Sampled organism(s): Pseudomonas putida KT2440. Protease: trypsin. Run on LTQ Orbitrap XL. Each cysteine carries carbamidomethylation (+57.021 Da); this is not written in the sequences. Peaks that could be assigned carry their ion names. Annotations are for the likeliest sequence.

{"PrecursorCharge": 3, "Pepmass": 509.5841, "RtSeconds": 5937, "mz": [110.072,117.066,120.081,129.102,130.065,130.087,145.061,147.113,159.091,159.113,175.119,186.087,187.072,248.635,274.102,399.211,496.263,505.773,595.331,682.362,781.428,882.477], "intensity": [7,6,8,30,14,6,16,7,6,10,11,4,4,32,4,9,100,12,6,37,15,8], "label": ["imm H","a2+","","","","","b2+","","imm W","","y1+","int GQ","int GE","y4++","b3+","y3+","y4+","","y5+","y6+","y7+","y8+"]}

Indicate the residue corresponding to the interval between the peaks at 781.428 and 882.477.
Here the gap is 101.049, a match for threonine (T) with its residue mass of 101.048.

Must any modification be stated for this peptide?
No modification to report.

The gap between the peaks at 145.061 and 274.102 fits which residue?
The interval measures 129.041 and matches glutamate (E), residue mass 129.043.

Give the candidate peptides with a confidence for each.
{"SGEGQWTVSVPSHR": "99%"}